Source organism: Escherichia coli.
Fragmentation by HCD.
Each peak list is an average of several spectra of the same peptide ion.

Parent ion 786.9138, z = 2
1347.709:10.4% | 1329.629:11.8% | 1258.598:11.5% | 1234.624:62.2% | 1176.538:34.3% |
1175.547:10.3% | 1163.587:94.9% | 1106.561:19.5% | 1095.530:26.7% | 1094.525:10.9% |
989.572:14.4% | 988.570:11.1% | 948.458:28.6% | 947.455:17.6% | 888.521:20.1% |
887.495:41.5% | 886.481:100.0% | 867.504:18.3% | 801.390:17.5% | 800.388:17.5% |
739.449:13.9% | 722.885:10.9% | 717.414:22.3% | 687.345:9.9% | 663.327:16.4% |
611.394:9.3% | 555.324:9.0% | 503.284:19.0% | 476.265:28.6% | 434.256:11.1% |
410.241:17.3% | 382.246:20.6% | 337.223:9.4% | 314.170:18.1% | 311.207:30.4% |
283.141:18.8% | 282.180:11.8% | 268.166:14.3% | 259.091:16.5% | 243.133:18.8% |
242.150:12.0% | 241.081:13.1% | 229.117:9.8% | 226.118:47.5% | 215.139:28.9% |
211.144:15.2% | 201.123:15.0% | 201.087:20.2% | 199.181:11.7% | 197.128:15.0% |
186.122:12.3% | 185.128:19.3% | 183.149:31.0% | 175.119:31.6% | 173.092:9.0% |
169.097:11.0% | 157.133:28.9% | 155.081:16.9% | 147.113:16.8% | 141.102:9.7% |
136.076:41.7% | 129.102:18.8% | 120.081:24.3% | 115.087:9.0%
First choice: AGPLAGY(cam)PVVDMGIR
Certainty: 0.99
Calculated mass: 1571.8130 Da; Cleavages seen: 8 of 14; Protein: Elongation factor G (fusA, P0A6M8); Species: Escherichia coli
Fragment assignments:
1347.709:10.4% y12 | 1329.629:11.8% ? | 1258.598:11.5% ? | 1234.624:62.2% y11 | 1176.538:34.3% ? |
1175.547:10.3% ? | 1163.587:94.9% y10 | 1106.561:19.5% y9 | 1095.530:26.7% ? | 1094.525:10.9% ? |
989.572:14.4% ? | 988.570:11.1% ? | 948.458:28.6% ? | 947.455:17.6% ? | 888.521:20.1% ? |
887.495:41.5% y8+i | 886.481:100.0% y8 | 867.504:18.3% ? | 801.390:17.5% ? | 800.388:17.5% ? |
739.449:13.9% ? | 722.885:10.9% y13^2 | 717.414:22.3% ? | 687.345:9.9% b7 | 663.327:16.4% ? |
611.394:9.3% ? | 555.324:9.0% ? | 503.284:19.0% ? | 476.265:28.6% y4 | 434.256:11.1% ? |
410.241:17.3% b5 | 382.246:20.6% a5 | 337.223:9.4% ? | 314.170:18.1% int. VVD | 311.207:30.4% ? |
283.141:18.8% ? | 282.180:11.8% int. PLA | 268.166:14.3% int. GPL | 259.091:16.5% ? | 243.133:18.8% ? |
242.150:12.0% int. LAG | 241.081:13.1% ? | 229.117:9.8% ? | 226.118:47.5% b3 | 215.139:28.9% ? |
211.144:15.2% ? | 201.123:15.0% ? | 201.087:20.2% ? | 199.181:11.7% ? | 197.128:15.0% ? |
186.122:12.3% ? | 185.128:19.3% ? | 183.149:31.0% ? | 175.119:31.6% y1 | 173.092:9.0% ? |
169.097:11.0% ? | 157.133:28.9% ? | 155.081:16.9% ? | 147.113:16.8% ? | 141.102:9.7% ? |
136.076:41.7% Imm-Y | 129.102:18.8% ? | 120.081:24.3% ? | 115.087:9.0% ?